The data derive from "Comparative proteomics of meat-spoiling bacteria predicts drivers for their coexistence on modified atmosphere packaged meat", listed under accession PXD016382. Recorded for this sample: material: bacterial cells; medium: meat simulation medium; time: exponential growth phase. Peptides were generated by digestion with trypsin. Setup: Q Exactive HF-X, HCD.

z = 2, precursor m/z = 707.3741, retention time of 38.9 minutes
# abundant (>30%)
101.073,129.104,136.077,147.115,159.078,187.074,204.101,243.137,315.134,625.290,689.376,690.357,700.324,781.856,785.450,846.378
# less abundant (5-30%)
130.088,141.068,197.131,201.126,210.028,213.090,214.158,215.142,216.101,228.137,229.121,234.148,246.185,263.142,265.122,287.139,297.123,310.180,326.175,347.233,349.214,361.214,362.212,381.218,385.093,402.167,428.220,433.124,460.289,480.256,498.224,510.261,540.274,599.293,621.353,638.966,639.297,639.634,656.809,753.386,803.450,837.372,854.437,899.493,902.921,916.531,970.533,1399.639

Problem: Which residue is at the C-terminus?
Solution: Lysine (K).

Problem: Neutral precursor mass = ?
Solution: 1412.734 Da = 2 × (m/z − 1.00728).

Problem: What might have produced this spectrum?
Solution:
- IDTNANPEVVDVK (prob. 0.99)

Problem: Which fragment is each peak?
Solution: 129.104 y1-H2O+; 130.088 y1-NH3+; 147.115 y1+; 201.126 a2+; 229.121 b2+; 246.185 y2+; 361.214 y3+; 498.224 b5-NH3+; 785.450 y7+; 899.493 y8+; 970.533 y9+

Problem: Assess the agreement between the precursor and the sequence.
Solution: The mass error is +13.4 ppm, as the calculated m/z is 707.3646.

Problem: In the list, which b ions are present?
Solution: b2.